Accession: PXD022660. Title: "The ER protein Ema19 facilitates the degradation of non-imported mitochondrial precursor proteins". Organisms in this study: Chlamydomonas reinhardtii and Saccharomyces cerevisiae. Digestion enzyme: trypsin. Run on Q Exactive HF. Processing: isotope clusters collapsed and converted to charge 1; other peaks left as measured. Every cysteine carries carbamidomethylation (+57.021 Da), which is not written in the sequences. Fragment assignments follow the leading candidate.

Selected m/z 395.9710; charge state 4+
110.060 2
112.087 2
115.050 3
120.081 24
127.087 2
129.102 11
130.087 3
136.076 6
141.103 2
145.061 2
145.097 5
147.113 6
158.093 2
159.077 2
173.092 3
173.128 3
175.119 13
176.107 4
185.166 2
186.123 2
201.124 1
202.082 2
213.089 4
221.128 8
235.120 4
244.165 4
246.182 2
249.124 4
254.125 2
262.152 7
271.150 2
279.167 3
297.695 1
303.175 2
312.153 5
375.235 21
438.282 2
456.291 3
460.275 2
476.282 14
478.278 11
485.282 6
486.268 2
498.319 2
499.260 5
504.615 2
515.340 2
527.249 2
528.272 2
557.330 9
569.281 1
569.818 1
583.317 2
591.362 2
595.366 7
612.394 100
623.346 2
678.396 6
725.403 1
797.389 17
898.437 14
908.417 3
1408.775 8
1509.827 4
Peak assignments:
112.087  imm R-NH3
145.097  a2
158.093  y1-NH3
173.092  b2
175.119  y1
438.282  PALR internal
498.319  y4-NH3
515.340  y4
527.249  PNSID internal
569.281  b11++
569.818  y10++
595.366  y5-NH3
612.394  y5
1408.775  y12
1509.827  y13
Putative peptide: ATNRPNSIDPALRR
Chance of being right: 99%
Formula: C65H113N25O21 | Monoisotopic mass: 1579.8543 Da | Precursor mass error: +0.4 ppm | Explained intensity: 38% | Backbone bonds with an ion: 7 of 13 | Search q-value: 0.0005 | Order not shown by the fragments: N3-R4, P5-D9, L12-R13